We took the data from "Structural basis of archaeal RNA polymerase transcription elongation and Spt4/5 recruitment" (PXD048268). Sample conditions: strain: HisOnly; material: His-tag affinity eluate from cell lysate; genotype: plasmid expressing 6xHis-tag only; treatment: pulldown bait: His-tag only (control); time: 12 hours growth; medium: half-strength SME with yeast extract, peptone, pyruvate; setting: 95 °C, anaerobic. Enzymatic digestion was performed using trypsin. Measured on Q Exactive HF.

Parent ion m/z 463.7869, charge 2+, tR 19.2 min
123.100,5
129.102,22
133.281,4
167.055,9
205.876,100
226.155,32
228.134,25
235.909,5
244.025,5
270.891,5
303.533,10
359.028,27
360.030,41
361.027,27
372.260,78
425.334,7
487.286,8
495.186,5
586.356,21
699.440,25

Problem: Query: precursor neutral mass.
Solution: Evaluating 2 × (m/z − 1.00728) gives 925.559 Da.

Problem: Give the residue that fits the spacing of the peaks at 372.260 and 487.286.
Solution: Gap: 115.026 | Match: aspartate (D) | Residue mass: 115.027

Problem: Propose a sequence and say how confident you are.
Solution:
1. GGIIVDPKK, 99%

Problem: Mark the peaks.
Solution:
mz,ion
372.260,y3
699.440,y6
228.134,b3
129.102,y1-18
586.356,y5
487.286,y4

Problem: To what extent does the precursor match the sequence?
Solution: The calculated value is m/z 463.7871, and the resulting error is -0.5 ppm.

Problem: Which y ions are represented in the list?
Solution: y3, y4, y5 and y6.